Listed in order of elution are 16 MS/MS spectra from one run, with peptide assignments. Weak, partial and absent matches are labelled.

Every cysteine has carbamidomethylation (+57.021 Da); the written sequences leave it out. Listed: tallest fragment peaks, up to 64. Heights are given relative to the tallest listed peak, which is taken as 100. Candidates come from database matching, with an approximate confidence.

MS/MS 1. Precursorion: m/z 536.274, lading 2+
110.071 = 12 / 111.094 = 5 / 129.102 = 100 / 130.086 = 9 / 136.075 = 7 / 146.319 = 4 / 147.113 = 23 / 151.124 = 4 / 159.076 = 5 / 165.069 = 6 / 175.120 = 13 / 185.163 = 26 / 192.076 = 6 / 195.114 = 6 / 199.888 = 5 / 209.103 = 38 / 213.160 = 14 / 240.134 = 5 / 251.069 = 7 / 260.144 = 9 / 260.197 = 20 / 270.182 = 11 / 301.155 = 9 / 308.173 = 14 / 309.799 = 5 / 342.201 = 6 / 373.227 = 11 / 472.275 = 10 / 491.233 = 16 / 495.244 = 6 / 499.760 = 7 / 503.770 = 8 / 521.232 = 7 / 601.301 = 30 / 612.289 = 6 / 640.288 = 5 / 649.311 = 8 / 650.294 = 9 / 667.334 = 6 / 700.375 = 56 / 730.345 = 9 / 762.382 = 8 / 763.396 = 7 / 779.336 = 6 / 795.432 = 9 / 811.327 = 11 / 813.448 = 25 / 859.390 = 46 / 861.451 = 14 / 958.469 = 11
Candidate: IVEEPQSNR
Posterior probability: 0.85
Other candidates: none of these (prob. 0.15)
Mods: none
Backbone bonds with an ion: 5 of 8
Peaks accounted for:
110.071 = 12 ? / 111.094 = 5 ? / 129.102 = 100 ? / 130.086 = 9 ? / 136.075 = 7 ? / 146.319 = 4 ? / 147.113 = 23 ? / 151.124 = 4 ? / 159.076 = 5 ? / 165.069 = 6 ? / 175.120 = 13 y1+ / 185.163 = 26 a2+ / 192.076 = 6 ? / 195.114 = 6 ? / 199.888 = 5 ? / 209.103 = 38 ? / 213.160 = 14 b2+ / 240.134 = 5 ? / 251.069 = 7 ? / 260.144 = 9 ? / 260.197 = 20 ? / 270.182 = 11 ? / 301.155 = 9 y5++ / 308.173 = 14 ? / 309.799 = 5 ? / 342.201 = 6 b3+ / 373.227 = 11 ? / 472.275 = 10 ? / 491.233 = 16 ? / 495.244 = 6 ? / 499.760 = 7 ? / 503.770 = 8 ? / 521.232 = 7 ? / 601.301 = 30 y5+ / 612.289 = 6 ? / 640.288 = 5 ? / 649.311 = 8 ? / 650.294 = 9 ? / 667.334 = 6 ? / 700.375 = 56 ? / 730.345 = 9 y6+ / 762.382 = 8 ? / 763.396 = 7 ? / 779.336 = 6 ? / 795.432 = 9 ? / 811.327 = 11 ? / 813.448 = 25 ? / 859.390 = 46 y7+ / 861.451 = 14 ? / 958.469 = 11 y8+

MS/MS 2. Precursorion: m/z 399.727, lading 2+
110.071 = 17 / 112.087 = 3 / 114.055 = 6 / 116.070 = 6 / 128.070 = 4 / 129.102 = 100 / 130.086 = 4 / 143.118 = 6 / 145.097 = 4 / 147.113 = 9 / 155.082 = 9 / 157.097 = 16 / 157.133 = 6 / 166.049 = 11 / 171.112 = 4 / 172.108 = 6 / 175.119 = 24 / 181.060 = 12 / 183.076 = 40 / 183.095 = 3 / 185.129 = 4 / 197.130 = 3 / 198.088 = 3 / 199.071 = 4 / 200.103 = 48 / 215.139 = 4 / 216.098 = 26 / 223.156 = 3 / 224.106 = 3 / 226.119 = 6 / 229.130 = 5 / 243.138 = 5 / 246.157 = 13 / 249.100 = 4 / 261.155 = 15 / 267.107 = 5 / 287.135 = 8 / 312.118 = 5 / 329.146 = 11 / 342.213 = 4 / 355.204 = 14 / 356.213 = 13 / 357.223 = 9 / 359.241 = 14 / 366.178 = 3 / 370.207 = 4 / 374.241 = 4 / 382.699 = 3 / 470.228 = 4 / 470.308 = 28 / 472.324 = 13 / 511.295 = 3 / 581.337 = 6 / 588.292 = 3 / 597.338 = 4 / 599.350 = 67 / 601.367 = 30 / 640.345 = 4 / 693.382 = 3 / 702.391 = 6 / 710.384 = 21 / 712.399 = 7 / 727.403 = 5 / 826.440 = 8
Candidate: not identified

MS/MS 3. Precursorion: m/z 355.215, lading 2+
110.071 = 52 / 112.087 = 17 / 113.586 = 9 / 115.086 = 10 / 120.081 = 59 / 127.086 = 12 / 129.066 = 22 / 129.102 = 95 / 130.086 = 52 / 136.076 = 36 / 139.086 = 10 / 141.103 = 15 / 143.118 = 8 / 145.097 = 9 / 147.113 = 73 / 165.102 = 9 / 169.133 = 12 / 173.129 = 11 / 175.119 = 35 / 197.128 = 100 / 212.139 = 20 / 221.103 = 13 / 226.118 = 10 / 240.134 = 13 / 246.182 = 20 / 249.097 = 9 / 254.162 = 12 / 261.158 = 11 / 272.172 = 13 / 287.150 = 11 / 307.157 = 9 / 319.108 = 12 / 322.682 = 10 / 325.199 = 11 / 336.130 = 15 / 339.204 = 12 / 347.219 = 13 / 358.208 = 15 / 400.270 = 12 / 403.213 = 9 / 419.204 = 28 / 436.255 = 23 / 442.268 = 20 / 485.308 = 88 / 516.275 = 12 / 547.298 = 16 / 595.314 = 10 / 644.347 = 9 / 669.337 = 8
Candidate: unassigned

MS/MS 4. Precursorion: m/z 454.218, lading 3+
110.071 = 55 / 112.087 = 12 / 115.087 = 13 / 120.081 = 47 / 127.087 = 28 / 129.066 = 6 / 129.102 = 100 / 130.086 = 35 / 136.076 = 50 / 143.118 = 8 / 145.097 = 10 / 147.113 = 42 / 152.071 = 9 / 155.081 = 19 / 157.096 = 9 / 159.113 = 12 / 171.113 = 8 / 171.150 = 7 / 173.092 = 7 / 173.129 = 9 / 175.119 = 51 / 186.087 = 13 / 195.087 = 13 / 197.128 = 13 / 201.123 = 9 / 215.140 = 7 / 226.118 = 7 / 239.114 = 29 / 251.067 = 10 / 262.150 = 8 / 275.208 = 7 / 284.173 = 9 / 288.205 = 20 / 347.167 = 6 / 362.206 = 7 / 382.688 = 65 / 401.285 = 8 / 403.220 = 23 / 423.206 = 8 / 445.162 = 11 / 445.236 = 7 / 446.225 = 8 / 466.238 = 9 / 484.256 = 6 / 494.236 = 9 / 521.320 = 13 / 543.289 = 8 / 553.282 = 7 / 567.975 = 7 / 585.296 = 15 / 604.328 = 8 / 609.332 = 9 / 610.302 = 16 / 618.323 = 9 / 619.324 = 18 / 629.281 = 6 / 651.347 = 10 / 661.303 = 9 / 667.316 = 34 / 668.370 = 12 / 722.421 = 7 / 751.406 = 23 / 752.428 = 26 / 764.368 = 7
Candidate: no confident match

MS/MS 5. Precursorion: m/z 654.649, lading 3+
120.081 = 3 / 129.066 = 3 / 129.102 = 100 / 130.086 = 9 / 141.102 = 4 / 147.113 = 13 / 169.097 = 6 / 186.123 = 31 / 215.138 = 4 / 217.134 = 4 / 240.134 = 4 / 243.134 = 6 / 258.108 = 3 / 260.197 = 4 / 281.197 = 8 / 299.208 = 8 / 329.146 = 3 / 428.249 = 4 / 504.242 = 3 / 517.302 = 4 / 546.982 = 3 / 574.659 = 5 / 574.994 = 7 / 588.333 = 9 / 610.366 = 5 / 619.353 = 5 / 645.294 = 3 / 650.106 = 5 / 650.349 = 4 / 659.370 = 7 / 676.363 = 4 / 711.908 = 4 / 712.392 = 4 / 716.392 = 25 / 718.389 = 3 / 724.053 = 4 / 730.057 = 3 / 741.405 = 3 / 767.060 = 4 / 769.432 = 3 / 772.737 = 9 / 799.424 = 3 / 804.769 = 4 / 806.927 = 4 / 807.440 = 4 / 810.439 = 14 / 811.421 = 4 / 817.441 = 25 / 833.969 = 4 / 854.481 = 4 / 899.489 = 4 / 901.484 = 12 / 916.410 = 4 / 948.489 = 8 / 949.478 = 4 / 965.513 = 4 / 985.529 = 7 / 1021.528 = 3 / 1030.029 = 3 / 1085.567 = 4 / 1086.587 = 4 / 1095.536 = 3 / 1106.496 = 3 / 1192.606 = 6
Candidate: not identified
Part of the spectrum fits: GKLEEQKPERVKPFMTGAAEQIK, 4+, precursor 654.35. Ions: y1+ 147.113, b2+ 186.123, y2+ 260.197, b3+ 299.208, b4+ 428.249, y4+ 517.302, y5+ 588.333, y6+ 659.370, y7+ 716.392, y8+ 817.441, y11+ 1192.606

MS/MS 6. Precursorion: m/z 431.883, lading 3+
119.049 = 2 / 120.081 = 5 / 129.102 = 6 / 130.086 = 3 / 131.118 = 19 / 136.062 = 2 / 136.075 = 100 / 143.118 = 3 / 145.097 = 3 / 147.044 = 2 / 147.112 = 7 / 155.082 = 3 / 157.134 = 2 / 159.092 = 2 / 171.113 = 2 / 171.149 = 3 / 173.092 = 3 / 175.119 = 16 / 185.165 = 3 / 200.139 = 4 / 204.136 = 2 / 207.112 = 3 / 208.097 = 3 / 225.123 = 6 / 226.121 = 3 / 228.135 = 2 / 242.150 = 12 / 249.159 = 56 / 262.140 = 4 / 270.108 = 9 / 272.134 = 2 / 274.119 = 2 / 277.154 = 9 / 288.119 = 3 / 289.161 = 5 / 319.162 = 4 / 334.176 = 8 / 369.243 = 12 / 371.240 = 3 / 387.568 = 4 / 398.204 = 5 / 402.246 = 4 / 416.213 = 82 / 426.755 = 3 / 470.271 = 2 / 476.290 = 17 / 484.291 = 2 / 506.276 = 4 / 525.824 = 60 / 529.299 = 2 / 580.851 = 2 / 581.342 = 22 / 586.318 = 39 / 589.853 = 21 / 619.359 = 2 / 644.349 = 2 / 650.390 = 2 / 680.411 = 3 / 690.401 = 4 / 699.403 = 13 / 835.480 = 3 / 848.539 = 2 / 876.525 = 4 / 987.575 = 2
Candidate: unknown
Part of the spectrum fits: YLGIPGDK, 2+, precursor 431.74. Ions: y1+ 147.112, y2+ 262.140, b2+ 277.154, y3+ 319.162, b3+ 334.176, y4+ 416.213, y5+ 529.299, y6+ 586.318, y7+ 699.403

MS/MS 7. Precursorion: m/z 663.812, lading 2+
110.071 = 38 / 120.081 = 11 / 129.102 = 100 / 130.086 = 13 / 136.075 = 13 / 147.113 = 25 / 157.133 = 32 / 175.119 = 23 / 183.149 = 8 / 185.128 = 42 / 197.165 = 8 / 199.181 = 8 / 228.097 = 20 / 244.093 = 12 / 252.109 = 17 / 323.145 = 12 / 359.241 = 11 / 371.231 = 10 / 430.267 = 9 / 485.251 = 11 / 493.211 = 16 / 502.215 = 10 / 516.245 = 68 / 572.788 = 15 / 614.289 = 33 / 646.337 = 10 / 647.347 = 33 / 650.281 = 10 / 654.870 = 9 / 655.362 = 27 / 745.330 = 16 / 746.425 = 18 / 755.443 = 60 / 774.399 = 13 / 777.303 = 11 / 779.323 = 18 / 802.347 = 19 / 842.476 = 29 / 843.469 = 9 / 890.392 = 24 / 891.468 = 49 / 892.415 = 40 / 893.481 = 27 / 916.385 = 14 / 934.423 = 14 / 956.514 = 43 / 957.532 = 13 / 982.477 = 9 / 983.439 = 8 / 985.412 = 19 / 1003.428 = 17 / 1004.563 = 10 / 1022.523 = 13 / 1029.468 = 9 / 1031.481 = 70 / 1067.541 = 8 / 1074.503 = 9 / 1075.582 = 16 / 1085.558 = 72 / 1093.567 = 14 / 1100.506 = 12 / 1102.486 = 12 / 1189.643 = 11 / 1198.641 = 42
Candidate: unidentified
Part of the spectrum fits: KLENSPLGEALR, 2+, precursor 663.87. Ions: y1+ 175.119, y3+ 359.241, b3+ 371.231, y7+ 755.443, y8+ 842.476, y9+ 956.514, y10+ 1085.558, y11+ 1198.641

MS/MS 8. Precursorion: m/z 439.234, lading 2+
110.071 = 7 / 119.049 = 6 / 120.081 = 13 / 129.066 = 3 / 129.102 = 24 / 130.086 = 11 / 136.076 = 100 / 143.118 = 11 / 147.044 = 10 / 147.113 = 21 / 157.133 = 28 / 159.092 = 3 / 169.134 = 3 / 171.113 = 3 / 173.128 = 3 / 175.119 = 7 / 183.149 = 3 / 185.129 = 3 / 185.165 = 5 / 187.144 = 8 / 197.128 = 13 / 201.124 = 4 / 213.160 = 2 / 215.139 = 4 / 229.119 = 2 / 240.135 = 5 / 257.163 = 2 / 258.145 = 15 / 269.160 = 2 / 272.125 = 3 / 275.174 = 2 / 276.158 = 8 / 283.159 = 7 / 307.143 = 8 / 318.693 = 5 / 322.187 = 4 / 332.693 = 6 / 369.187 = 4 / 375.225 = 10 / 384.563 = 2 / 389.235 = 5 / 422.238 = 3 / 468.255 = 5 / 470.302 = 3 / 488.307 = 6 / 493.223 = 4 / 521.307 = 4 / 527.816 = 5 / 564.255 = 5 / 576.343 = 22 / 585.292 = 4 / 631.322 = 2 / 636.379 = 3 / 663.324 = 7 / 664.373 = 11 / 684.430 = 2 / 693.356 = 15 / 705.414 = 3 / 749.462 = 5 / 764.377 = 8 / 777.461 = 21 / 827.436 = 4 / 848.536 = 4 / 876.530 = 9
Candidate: ITVAWCK
Posterior probability: 0.95
Mods: only the fixed ones
Backbone bonds with an ion: 6 of 6
Peaks accounted for:
110.071 = 7 ? / 119.049 = 6 ? / 120.081 = 13 ? / 129.066 = 3 ? / 129.102 = 24 y1-H2O+ / 130.086 = 11 y1-NH3+ / 136.076 = 100 ? / 143.118 = 11 ? / 147.044 = 10 ? / 147.113 = 21 y1+ / 157.133 = 28 ? / 159.092 = 3 W immonium / 169.134 = 3 ? / 171.113 = 3 ? / 173.128 = 3 ? / 175.119 = 7 ? / 183.149 = 3 ? / 185.129 = 3 ? / 185.165 = 5 ? / 187.144 = 8 a2+ / 197.128 = 13 b2-H2O+ / 201.124 = 4 ? / 213.160 = 2 ? / 215.139 = 4 b2+ / 229.119 = 2 ? / 240.135 = 5 ? / 257.163 = 2 ? / 258.145 = 15 ? / 269.160 = 2 ? / 272.125 = 3 ? / 275.174 = 2 ? / 276.158 = 8 ? / 283.159 = 7 ? / 307.143 = 8 y2+ / 318.693 = 5 ? / 322.187 = 4 ? / 332.693 = 6 ? / 369.187 = 4 ? / 375.225 = 10 ? / 384.563 = 2 ? / 389.235 = 5 ? / 422.238 = 3 ? / 468.255 = 5 ? / 470.302 = 3 ? / 488.307 = 6 ? / 493.223 = 4 y3+ / 521.307 = 4 ? / 527.816 = 5 ? / 564.255 = 5 y4+ / 576.343 = 22 ? / 585.292 = 4 ? / 631.322 = 2 ? / 636.379 = 3 ? / 663.324 = 7 y5+ / 664.373 = 11 ? / 684.430 = 2 ? / 693.356 = 15 ? / 705.414 = 3 ? / 749.462 = 5 ? / 764.377 = 8 y6+ / 777.461 = 21 ? / 827.436 = 4 ? / 848.536 = 4 ? / 876.530 = 9 ?

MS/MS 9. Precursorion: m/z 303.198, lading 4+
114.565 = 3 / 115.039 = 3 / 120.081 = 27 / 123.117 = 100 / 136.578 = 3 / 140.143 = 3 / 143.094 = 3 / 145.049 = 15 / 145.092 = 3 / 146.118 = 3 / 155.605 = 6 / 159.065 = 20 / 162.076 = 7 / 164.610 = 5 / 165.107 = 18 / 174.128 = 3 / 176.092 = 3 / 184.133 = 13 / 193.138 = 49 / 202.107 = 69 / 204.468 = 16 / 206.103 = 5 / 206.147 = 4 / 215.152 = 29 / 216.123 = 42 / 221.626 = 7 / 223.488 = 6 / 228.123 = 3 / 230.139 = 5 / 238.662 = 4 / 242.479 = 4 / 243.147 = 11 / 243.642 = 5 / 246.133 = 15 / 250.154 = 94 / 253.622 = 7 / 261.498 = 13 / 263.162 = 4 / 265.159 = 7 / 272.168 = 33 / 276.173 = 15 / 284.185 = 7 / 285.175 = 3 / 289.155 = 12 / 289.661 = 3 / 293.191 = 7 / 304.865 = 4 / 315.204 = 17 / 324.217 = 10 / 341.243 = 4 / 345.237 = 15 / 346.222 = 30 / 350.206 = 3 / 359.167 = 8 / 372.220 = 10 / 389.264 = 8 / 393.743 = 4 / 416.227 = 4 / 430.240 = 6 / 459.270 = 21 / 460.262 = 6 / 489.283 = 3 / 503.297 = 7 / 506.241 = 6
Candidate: not identified

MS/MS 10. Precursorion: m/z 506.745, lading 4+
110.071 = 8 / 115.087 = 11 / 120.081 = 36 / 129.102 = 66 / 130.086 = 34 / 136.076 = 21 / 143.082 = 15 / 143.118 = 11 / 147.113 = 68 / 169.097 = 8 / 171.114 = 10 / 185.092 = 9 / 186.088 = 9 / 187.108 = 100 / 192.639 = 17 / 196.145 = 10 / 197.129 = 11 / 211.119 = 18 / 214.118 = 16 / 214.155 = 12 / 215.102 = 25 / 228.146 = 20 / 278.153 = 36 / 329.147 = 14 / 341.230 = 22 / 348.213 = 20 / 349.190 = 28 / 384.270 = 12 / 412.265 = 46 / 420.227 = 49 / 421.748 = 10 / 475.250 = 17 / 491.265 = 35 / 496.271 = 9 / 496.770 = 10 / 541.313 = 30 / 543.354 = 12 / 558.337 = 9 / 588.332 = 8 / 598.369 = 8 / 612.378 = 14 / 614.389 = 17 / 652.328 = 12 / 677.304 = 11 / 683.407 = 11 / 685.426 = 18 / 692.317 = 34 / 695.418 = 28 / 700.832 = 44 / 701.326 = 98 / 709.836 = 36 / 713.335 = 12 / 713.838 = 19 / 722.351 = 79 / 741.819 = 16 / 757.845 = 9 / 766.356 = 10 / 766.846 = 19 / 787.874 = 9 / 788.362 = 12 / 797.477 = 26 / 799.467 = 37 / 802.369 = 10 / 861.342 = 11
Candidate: unknown

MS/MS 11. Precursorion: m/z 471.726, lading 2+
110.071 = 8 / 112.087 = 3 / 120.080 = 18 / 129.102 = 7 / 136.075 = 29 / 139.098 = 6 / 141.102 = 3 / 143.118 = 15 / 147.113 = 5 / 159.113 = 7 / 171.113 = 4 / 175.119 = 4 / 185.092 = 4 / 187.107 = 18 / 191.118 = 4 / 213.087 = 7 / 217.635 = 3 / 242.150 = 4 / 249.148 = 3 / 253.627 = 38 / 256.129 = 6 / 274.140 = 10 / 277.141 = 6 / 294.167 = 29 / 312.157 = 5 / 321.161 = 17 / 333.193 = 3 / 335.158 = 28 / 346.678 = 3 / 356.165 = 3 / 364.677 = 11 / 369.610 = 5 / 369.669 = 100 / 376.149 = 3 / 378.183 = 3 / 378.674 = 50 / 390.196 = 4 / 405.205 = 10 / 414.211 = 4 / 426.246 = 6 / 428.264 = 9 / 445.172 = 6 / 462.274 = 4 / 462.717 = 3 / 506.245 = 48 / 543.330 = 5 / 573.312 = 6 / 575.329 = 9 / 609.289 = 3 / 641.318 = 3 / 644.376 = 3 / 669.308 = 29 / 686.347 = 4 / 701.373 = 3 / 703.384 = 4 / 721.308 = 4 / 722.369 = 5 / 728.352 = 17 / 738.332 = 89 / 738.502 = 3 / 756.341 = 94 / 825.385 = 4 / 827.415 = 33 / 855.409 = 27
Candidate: no confident match

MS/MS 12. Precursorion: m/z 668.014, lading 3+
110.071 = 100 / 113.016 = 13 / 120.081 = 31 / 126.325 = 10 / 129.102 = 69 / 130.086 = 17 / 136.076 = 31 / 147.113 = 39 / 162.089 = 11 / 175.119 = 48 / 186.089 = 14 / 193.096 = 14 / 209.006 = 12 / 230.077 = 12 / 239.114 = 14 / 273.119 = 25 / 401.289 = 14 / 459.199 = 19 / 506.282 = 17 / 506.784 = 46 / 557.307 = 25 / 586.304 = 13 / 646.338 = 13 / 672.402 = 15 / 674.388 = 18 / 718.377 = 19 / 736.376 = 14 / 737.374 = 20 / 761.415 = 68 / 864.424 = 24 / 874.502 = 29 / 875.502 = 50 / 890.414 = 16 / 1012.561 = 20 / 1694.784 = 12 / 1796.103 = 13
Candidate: no confident match

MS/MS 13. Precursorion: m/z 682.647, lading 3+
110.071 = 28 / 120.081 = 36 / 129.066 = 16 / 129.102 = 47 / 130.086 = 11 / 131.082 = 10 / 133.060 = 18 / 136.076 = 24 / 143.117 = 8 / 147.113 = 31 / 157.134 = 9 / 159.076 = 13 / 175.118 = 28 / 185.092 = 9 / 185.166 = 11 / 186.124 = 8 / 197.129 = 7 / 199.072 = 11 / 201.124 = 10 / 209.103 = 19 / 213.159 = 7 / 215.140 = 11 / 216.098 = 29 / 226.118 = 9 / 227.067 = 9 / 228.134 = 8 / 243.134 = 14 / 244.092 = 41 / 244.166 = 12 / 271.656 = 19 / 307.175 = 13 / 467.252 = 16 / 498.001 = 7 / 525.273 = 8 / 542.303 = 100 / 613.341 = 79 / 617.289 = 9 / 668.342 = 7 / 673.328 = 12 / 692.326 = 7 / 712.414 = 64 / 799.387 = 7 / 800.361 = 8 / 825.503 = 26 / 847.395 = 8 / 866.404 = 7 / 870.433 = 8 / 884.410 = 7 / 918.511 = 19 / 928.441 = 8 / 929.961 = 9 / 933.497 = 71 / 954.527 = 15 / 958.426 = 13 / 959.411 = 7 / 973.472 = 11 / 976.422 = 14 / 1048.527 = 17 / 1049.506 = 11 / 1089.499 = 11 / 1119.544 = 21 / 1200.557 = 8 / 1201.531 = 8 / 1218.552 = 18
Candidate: unknown

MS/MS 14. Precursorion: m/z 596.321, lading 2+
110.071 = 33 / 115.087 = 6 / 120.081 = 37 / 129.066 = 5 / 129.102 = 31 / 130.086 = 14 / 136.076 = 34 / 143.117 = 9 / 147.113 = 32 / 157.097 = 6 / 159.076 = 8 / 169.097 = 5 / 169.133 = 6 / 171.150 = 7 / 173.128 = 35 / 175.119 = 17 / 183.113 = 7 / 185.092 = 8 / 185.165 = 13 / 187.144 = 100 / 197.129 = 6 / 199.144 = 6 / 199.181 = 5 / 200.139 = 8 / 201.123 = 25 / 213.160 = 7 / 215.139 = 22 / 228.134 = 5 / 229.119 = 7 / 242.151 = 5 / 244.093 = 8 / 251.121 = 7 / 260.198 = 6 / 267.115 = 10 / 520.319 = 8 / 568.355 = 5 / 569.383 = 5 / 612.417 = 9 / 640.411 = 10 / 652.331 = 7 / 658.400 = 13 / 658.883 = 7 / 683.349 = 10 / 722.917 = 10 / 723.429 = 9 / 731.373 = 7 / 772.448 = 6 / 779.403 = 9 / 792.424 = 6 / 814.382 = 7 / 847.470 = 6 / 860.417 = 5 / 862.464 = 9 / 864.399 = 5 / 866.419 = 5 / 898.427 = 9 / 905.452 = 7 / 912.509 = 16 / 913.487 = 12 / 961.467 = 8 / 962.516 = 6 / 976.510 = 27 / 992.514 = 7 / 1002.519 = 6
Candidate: TLDNDIM(ox)LIK
Posterior probability: 0.60
Other candidates: none of these (prob. 0.40)
Peaks accounted for:
110.071 = 33 ? / 115.087 = 6 ? / 120.081 = 37 ? / 129.066 = 5 ? / 129.102 = 31 y1-H2O+ / 130.086 = 14 y1-NH3+ / 136.076 = 34 ? / 143.117 = 9 ? / 147.113 = 32 y1+ / 157.097 = 6 ? / 159.076 = 8 ? / 169.097 = 5 ? / 169.133 = 6 ? / 171.150 = 7 ? / 173.128 = 35 ? / 175.119 = 17 ? / 183.113 = 7 ? / 185.092 = 8 ? / 185.165 = 13 ? / 187.144 = 100 a2+ / 197.129 = 6 b2-H2O+ / 199.144 = 6 ? / 199.181 = 5 ? / 200.139 = 8 ? / 201.123 = 25 ? / 213.160 = 7 ? / 215.139 = 22 b2+ / 228.134 = 5 ? / 229.119 = 7 ? / 242.151 = 5 ? / 244.093 = 8 ? / 251.121 = 7 ? / 260.198 = 6 y2+ / 267.115 = 10 ? / 520.319 = 8 y4+ / 568.355 = 5 ? / 569.383 = 5 ? / 612.417 = 9 ? / 640.411 = 10 ? / 652.331 = 7 ? / 658.400 = 13 ? / 658.883 = 7 ? / 683.349 = 10 ? / 722.917 = 10 ? / 723.429 = 9 ? / 731.373 = 7 ? / 772.448 = 6 ? / 779.403 = 9 ? / 792.424 = 6 ? / 814.382 = 7 ? / 847.470 = 6 ? / 860.417 = 5 ? / 862.464 = 9 y7+ / 864.399 = 5 ? / 866.419 = 5 ? / 898.427 = 9 ? / 905.452 = 7 ? / 912.509 = 16 ? / 913.487 = 12 ? / 961.467 = 8 ? / 962.516 = 6 ? / 976.510 = 27 ? / 992.514 = 7 ? / 1002.519 = 6 ?

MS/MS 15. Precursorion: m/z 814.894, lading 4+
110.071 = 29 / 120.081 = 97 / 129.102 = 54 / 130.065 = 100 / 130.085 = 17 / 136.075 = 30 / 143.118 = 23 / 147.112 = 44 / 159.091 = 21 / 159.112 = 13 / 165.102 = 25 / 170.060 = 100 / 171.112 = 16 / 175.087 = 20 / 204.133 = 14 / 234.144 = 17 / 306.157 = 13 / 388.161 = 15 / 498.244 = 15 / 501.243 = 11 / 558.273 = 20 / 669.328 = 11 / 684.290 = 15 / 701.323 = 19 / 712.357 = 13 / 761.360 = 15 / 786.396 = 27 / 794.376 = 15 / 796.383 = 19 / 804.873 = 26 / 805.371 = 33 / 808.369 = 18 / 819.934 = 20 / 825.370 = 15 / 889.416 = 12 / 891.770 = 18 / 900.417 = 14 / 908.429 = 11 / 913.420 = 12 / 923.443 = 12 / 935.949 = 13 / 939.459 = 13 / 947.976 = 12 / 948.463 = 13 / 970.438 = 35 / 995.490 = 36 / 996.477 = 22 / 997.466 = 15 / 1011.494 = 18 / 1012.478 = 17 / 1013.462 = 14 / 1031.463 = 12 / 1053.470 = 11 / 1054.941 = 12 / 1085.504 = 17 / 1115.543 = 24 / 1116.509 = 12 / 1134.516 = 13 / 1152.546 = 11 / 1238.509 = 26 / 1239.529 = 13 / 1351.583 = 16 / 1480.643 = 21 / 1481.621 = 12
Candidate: unassigned

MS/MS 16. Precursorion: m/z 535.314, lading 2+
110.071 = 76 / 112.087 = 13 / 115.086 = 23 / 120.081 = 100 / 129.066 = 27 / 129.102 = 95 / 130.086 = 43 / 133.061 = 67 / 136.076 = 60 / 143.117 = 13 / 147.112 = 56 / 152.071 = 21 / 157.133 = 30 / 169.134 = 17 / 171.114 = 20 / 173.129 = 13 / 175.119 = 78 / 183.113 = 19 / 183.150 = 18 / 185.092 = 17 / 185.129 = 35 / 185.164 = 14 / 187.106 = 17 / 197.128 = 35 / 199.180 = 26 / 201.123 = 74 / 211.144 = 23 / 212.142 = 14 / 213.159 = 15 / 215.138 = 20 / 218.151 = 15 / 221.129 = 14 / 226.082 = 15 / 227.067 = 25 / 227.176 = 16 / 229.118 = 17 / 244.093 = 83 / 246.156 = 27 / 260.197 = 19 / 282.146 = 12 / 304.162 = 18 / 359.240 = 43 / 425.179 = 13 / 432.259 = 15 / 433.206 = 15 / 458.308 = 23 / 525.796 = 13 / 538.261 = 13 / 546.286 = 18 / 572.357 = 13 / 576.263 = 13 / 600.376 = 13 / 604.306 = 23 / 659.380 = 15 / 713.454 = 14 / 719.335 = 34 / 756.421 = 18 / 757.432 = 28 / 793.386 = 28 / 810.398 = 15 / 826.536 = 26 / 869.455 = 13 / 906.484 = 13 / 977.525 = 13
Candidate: unknown

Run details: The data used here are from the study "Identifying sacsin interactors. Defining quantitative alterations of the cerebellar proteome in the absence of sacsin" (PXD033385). The study's record names Homo sapiens and Mus musculus. The study asks what sacsin, the protein lost in the neurodegenerative ataxia ARSACS, does in neurons. Endogenous sacsin was immunoprecipitated from SH-SY5Y cells differentiated into neurons, with SACS knockout cells as the negative control, to find its interactors. Label-free proteomics compared cerebella of 5-month-old Sacs knockout and wild-type mice (3 each, each injected twice). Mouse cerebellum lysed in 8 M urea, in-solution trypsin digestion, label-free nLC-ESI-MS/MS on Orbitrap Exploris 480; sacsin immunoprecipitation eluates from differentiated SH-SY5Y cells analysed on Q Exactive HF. Sample conditions: strain: C57BL/6; material: cerebellum; genotype: wild type; extract: whole tissue lysate (8 M urea); method: Orbitrap Exploris 480. Proteins were proteolysed with trypsin. The data were collected using HCD fragmentation.